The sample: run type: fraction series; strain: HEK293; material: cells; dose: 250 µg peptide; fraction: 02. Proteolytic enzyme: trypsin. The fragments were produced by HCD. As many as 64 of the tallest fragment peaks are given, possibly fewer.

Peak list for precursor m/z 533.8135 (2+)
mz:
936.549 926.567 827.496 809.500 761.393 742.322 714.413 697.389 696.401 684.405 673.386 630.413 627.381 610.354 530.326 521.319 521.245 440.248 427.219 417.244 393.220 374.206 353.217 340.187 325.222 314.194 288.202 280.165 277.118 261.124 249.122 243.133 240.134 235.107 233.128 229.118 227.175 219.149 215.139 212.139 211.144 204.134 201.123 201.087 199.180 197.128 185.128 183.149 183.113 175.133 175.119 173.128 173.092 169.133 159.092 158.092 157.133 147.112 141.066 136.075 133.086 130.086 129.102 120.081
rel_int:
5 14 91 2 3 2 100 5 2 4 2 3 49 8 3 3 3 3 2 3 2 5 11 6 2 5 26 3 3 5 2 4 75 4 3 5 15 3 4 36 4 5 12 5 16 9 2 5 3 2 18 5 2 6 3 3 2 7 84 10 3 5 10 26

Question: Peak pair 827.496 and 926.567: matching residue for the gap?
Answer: The gap amounts to 99.071; the matching residue is valine (V) at residue mass 99.068.

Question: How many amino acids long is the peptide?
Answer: The peptide has 9 residues.

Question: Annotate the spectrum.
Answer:
- 141.066: b1
- 158.092: y1-17
- 173.128: internal-IS-28
- 175.119: y1
- 183.113: internal-IS-18
- 183.149: internal-PL-28
- 201.123: internal-IS
- 211.144: internal-PL
- 212.139: a2
- 215.139: internal-LE-28
- 240.134: b2
- 243.133: internal-LE
- 288.202: y2
- 314.194: y5^2+
- 325.222: a3
- 340.187: internal-PLE
- 353.217: b3
- 417.244: y3
- 427.219: internal-SPLE
- 440.248: b4
- 530.326: y4
- 610.354: y5-17
- 627.381: y5
- 696.401: y6-18
- 697.389: y6-17
- 714.413: y6
- 827.496: y7
- 926.567: y8

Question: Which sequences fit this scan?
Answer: [+43.0058]-PVISPLELR 0.99

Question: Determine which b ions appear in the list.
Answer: b1, b2, b3 and b4.

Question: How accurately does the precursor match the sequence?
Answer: Computed m/z 533.8164, giving -5.4 ppm error.

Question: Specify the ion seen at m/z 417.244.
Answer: m/z 417.244 corresponds to y3, i.e. the last 3 residues (ELR), charge 1+.